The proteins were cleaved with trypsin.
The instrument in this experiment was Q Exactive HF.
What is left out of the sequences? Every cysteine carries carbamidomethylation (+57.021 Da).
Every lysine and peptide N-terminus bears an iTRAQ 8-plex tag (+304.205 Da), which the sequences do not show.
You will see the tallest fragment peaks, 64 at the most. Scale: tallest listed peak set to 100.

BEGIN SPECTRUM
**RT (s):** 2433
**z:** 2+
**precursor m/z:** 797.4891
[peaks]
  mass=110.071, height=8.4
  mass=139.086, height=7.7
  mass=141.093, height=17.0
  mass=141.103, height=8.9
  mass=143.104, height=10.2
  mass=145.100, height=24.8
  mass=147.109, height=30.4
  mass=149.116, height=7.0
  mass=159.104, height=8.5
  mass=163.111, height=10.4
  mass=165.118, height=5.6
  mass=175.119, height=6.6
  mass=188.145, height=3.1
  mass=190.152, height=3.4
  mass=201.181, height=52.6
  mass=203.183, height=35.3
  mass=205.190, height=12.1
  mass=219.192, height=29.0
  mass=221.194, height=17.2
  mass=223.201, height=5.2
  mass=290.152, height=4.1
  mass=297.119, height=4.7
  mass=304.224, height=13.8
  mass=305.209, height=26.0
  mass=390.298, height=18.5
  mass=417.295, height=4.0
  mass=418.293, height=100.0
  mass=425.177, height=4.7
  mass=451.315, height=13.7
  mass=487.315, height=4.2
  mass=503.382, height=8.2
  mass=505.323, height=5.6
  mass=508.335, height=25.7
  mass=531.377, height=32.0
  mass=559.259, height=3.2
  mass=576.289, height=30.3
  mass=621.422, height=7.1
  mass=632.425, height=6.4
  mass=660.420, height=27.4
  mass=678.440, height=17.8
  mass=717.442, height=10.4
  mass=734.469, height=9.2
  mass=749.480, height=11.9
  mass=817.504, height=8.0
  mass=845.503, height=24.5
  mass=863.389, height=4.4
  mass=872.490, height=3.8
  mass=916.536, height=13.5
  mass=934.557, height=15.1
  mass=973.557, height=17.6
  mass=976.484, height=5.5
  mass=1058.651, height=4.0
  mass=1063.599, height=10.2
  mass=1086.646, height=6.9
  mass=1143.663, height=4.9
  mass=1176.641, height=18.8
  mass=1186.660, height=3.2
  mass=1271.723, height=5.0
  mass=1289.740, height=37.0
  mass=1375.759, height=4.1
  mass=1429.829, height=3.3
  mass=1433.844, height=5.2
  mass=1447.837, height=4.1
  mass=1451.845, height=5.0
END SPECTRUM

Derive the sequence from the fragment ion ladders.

Charge 2+ and m/z 797.4891 put the neutral mass of the precursor at 1592.964 Da.

The y ions, taken from the C-terminus, build up from water plus a proton (19.018):
y1 451.315: +432.297 = K(+304.21)
y2 508.335: +57.020 = G
y3 621.422: +113.087 = L/I
y4 678.440: +57.018 = G
y5 749.480: +71.040 = A
y7 934.557: +185.077 = perhaps A + N, or G + Q (order unknown)
y8 1063.599: +129.042 = E
Intact peptide (MH+) less the final y ion: 530.37 = a mass that would fit L/I + L/I, after taking off the terminal +304.21

b series, read from the N-terminus, starting from a proton (1.007):
b1 418.293: +417.286 = L/I with the terminal +304.21
b2 531.377: +113.084 = L/I
b3 660.420: +129.043 = E
b4 717.442: +57.022 = G
b5 845.503: +128.061 = Q
b6 916.536: +71.033 = A
b7 973.557: +57.021 = G
b8 1086.646: +113.089 = L/I
b9 1143.663: +57.017 = G
Delta mass, final b ion to full peptide (MH+ minus water): 432.30 = K(+304.21)

The spectrum is assigned to LLEGQAGLGK, calculated mass 1592.971 Da. The ladders do not distinguish L from I.

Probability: 99%
Marked peaks: 305.209 [cleaved tag], 390.298 [a1], 418.293 [b1], 451.315 [y1], 503.382 [a2], 508.335 [y2], 531.377 [b2], 621.422 [y3], 632.425 [a3], 660.420 [b3], 678.440 [y4], 717.442 [b4], 749.480 [y5], 817.504 [a5], 845.503 [b5], 916.536 [b6], 934.557 [y7], 973.557 [b7], 1058.651 [a8], 1063.599 [y8], 1086.646 [b8], 1143.663 [b9]